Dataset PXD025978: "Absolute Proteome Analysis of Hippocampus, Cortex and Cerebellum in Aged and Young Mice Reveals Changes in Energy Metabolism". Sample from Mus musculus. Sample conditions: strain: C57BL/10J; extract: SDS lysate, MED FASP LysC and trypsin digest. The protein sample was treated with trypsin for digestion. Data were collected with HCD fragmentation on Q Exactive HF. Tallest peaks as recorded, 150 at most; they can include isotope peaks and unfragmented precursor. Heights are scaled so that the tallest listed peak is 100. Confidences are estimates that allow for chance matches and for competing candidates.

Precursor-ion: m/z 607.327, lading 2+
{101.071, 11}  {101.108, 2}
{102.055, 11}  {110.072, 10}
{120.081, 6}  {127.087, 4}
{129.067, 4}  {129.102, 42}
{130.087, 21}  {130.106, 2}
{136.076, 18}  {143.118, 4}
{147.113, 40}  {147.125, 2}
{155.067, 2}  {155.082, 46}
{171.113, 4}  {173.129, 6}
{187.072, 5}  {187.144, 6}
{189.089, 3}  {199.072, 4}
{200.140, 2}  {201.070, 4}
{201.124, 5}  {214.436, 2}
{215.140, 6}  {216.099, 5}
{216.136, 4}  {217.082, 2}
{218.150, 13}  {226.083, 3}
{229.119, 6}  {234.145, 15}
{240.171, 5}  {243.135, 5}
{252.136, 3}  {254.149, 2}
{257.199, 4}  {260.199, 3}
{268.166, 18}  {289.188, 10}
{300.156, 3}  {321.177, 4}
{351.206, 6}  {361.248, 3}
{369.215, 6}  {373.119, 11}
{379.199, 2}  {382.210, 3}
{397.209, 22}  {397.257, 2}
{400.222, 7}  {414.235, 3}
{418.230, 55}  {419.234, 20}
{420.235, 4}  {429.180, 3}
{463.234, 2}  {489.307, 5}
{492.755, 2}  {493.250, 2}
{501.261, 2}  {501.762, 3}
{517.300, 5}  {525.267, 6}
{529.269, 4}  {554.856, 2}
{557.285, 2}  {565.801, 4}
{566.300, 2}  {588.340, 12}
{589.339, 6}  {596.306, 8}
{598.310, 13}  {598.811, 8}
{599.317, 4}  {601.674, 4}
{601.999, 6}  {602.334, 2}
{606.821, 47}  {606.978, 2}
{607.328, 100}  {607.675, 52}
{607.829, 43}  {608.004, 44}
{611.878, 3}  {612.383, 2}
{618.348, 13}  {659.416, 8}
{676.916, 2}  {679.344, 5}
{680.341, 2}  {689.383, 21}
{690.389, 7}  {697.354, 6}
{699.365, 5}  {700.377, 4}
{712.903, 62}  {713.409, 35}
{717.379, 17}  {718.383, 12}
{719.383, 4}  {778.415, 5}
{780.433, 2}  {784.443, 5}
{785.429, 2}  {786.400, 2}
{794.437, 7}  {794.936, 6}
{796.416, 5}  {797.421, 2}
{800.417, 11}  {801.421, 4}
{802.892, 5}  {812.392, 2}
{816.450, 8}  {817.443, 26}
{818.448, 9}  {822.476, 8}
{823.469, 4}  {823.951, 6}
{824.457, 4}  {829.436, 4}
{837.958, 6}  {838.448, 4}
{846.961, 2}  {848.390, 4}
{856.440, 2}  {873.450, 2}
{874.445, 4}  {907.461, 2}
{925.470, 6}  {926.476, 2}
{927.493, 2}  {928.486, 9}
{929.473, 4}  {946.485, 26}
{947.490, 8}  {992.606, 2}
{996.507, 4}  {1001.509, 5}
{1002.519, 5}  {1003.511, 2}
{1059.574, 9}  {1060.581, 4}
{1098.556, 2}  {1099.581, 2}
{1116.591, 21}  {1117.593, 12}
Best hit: PGLEQATVEAAK
Probability correct: 99%
PTMs: none
Calculated mass: 1212.6350 Da
Explained intensity: 53%
Bonds covered: 11 of 11
Protein match: Mevalonate kinase (Mvk, Q9R008)
Ions assigned:
- 101.071: Imm-Q
- 101.108: Imm-K
- 102.055: Imm-E
- 127.087: a(2)
- 129.102: y(1)-H2O
- 130.087: y(1)-NH3
- 130.106: y(1)-H2O M+1
- 143.118: internal-GL-CO
- 147.113: y(1)
- 155.082: b(2)
- 171.113: internal-GL
- 200.140: y(2)-H2O
- 201.124: y(2)-NH3
- 215.140: internal-LE-CO
- 218.150: y(2)
- 229.119: internal-VE
- 240.171: a(3)
- 243.135: internal-LE
- 268.166: b(3)
- 289.188: y(3)
- 300.156: internal-GLE
- 369.215: a(4)
- 379.199: b(4)-H2O
- 397.209: b(4)
- 400.222: y(4)-H2O
- 418.230: y(4)
- 419.234: y(4) M+1
- 420.235: y(4) M+2
- 517.300: y(5)
- 525.267: b(5)
- 596.306: b(6)
- 607.328: p++
- 607.829: p++ M+1
- 618.348: y(6)
- 679.344: b(7)-H2O
- 680.341: b(7)-H2O M+1
- 689.383: y(7)
- 690.389: y(7) M+1
- 697.354: b(7)
- 778.415: b(8)-H2O
- 796.416: b(8)
- 797.421: b(8) M+1
- 800.417: y(8)-NH3
- 801.421: y(8)-NH3 M+1
- 817.443: y(8)
- 818.448: y(8) M+1
- 907.461: b(9)-H2O
- 925.470: b(9)
- 926.476: b(9) M+1
- 946.485: y(9)
- 947.490: y(9) M+1
- 996.507: b(10)
- 1059.574: y(10)
- 1060.581: y(10) M+1
- 1116.591: y(11)
- 1117.593: y(11) M+1